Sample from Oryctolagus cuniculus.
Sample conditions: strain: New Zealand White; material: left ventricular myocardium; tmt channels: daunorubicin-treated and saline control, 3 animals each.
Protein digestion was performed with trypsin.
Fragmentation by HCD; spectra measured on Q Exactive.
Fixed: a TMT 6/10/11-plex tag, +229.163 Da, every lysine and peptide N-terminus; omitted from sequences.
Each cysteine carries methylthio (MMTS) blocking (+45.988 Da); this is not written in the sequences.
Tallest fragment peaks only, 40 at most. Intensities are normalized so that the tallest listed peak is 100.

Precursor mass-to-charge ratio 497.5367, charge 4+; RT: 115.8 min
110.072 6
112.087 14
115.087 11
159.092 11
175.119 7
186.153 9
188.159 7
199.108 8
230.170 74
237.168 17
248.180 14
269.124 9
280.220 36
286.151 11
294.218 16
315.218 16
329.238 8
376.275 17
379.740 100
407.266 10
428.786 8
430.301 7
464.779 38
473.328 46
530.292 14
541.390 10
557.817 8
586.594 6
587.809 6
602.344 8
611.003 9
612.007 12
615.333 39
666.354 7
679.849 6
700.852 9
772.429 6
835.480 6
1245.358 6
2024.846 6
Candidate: KPEDWDERPK (confidence 99%)
Mods: only the fixed ones
Molecular formula: C81[13C]12H146N19[15N]3O25
Calculated mass: 1986.1143 Da
Share of listed intensity explained: 69%
Bond coverage: 8 of 9
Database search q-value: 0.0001
From protein: Calnexin (CANX, G1U6H0)
Position in protein: 285-294
Protein's organism: Oryctolagus cuniculus
Order taken from the database: P2-E3
Assigned peaks: y4(2+) = 379.740; tag ion = 230.170; y2 = 473.328; b6(2+) = 615.333; b4(2+) = 464.779; y1 = 376.275; y2(2+) = 237.168; y3(2+) = 315.218; b1(2+) = 294.218; imm. R-17 = 112.087; y6(2+) = 530.292; imm. W = 159.092; ER internal = 286.151; b3(2+) = 407.266; y9(2+) = 700.852; b5(2+) = 557.817; y7(2+) = 587.809; b7(2+) = 679.849